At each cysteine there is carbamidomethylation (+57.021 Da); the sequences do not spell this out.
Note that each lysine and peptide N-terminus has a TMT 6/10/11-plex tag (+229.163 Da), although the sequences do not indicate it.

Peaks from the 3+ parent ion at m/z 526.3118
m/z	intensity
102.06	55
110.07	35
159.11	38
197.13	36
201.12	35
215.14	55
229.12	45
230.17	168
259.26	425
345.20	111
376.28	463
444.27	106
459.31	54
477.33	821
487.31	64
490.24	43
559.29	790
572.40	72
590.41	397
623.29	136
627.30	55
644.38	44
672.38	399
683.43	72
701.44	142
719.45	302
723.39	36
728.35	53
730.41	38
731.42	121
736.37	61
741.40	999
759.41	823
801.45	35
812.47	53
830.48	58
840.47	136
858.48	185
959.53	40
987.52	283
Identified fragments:
mz,ion
102.06,imm. E
197.13,internal LT-H2O
201.12,internal LS
215.14,internal LT
229.12,internal DL
230.17,cleaved tag
345.20,b1
376.28,y1
444.27,b2
459.31,y2-H2O
477.33,y2
559.29,b3
572.40,y3-H2O
590.41,y3
644.38,a4
672.38,b4
701.44,y4-H2O
719.45,y4
731.42,a5
741.40,b5-H2O
759.41,b5
830.48,a6
840.47,b6-H2O
858.48,b6
959.53,a7
987.52,b7
Leading candidate: DVDLSVELTK (confidence 99%)
Mods: only the fixed ones
Calculated mass: 1575.9125 Da
Share of listed intensity explained: 85%
Source protein: Inosine-5'-monophosphate dehydrogenase (guaB, P21879)
Location: 29-38
Protein's organism: Bacillus subtilis

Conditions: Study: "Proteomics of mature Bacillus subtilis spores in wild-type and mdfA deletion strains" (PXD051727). Species: Bacillus subtilis PY79. Spores lysed in 8 M urea, reduced with TCEP, alkylated with chloroacetamide, digested with LysC and trypsin, C18 desalted, TMT10plex labelled, high-pH reversed-phase fractionated into 8 fractions; nano-UPLC C18 with Orbitrap Fusion Lumos HCD data-dependent acquisition. Sample details: strain: PY79; material: mature spores; extract: high pH reversed-phase peptide fraction; fraction: 3. Peptides were generated by digestion with trypsin.